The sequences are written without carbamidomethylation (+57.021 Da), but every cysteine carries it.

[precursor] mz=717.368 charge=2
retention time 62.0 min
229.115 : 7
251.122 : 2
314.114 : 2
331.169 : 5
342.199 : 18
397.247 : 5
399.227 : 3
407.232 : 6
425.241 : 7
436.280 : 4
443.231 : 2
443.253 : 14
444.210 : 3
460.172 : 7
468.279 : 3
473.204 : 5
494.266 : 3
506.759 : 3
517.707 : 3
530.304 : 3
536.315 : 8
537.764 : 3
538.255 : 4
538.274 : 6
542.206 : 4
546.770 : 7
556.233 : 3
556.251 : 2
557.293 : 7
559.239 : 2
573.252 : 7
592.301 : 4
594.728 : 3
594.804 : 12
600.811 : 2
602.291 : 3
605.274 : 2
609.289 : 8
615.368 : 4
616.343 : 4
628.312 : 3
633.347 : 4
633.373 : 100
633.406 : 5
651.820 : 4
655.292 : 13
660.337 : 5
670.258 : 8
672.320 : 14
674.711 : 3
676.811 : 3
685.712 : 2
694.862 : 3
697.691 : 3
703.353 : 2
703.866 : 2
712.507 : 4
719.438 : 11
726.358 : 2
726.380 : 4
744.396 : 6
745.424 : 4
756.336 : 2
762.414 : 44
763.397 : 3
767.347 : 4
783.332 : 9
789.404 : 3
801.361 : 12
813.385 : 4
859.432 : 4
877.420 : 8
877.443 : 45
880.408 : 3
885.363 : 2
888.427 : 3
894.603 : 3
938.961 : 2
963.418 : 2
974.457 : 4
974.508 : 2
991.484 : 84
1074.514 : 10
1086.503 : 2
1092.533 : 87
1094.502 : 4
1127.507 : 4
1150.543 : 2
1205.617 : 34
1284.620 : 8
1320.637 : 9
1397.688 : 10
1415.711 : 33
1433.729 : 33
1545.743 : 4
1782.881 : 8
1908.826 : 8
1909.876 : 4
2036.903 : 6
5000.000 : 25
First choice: LDITNDEPTFIR [0.99]
Chemical formula: C63H100N16O22
Calculated mass: 1432.7198 Da
Cleavages seen: 8 of 11
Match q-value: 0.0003
Residues whose order the peaks leave open: T9-R12
Ion assignments: 229.115 -> b2+, 342.199 -> b3+, 425.241 -> b4-H2O+, 443.253 -> b4+, 444.210 -> DITN internal, 536.315 -> y4+, 537.764 -> y9-H2O++, 538.255 -> y9-NH3++, 546.770 -> y9++, 557.293 -> b5+, 594.804 -> y10-NH3++, 615.368 -> y5-H2O+, 616.343 -> y5-NH3+, 633.373 -> y5+, 651.820 -> y11-H2O++, 655.292 -> b6-NH3+, 672.320 -> b6+, 744.396 -> y6-H2O+, 762.414 -> y6+, 801.361 -> b7+, 859.432 -> y7-H2O+, 877.443 -> y7+, 880.408 -> b8-H2O+, 974.457 -> y8-NH3+, 991.484 -> y8+, 1074.514 -> y9-H2O+, 1092.533 -> y9+, 1205.617 -> y10+, 1320.637 -> y11+, 1433.729 -> parent+

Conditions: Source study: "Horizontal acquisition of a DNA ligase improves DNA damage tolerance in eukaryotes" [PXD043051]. The sample analysed here came from Adineta vaga. Digestion: trypsin. MS used: timsTOF Pro.